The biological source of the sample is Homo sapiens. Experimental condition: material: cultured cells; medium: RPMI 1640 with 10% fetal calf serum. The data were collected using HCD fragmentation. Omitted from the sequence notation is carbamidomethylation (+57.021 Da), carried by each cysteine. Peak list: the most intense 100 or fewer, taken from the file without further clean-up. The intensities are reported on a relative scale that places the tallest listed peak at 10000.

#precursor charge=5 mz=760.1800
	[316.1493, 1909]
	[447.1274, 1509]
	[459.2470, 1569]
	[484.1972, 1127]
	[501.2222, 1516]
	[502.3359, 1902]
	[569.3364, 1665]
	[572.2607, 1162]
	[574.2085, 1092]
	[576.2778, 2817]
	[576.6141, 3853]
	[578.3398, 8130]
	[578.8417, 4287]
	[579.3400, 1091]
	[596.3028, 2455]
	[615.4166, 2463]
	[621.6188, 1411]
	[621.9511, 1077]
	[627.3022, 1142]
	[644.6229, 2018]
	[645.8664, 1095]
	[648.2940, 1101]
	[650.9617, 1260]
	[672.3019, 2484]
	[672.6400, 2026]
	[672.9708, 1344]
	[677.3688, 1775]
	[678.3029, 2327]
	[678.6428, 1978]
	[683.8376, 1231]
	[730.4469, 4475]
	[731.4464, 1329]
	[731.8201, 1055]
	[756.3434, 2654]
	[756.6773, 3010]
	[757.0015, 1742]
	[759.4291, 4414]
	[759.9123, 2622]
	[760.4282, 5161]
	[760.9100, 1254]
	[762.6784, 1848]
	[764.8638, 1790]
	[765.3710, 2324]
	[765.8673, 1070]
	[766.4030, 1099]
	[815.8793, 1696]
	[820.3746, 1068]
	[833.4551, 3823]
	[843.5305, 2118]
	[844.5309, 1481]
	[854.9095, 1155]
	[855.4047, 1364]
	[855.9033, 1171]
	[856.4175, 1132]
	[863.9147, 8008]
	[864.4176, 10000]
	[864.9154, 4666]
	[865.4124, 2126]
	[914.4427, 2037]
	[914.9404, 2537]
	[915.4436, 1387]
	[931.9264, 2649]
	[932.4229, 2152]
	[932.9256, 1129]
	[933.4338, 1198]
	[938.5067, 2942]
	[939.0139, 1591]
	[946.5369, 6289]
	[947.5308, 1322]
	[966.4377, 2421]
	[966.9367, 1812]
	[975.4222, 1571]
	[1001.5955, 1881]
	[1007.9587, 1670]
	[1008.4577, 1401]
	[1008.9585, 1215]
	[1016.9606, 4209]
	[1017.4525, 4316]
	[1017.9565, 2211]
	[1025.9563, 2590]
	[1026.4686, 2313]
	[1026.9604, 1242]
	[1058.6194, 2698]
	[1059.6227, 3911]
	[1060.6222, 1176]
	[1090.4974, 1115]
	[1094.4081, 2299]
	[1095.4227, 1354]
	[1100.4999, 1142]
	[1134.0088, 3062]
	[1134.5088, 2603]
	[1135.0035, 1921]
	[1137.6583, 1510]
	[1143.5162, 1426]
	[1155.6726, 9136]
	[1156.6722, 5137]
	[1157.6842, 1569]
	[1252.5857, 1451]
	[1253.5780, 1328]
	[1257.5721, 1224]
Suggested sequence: FCHEPCRPLHQLATDSTFSLDQPGGTLDLTLIR as its M+1 isotope, 90%
Modifications: only the fixed ones; Chemical formula: C165H259N47O52S2; Explained intensity: 38%; Bond coverage: 11 of 32; Taxon: Homo sapiens
Ion assignments:
y(4)	502.3359
y(5)	615.4166
y(6)	730.4469
y(7)	843.5305
y(9)	1001.5955
y(10)	1058.6194
y(11)	1155.6726
y(11)(2+)	578.3398
b(4)	574.2085
b(11)(2+)	731.8201
b(15)(2+)	931.9264
b(15)(3+)	621.6188
b(17)(2+)	1025.9563
y(11)-18	1137.6583
y(11)-18(2+)	569.3364
b(16)-18(2+)	966.4377
b(17)-18(2+)	1016.9606
b(18)-18(2+)	1090.4974
b(19)-18(2+)	1134.0088
internal SLD	316.1493
y(11)(2+) isotope	578.8417
y(11)(2+) 2nd isotope	579.3400
b(15)(3+) isotope	621.9511
y(6) isotope	731.4464
y(7) isotope	844.5309
b(15)(2+) isotope	932.4229
b(15)(2+) 2nd isotope	932.9256
b(15)(2+) 3rd isotope	933.4338
b(16)-18(2+) isotope	966.9367
y(10) isotope	1059.6227
y(10) 2nd isotope	1060.6222
b(19)-18(2+) isotope	1134.5088
b(19)-18(2+) 2nd isotope	1135.0035
y(11) isotope	1156.6722
y(11) 2nd isotope	1157.6842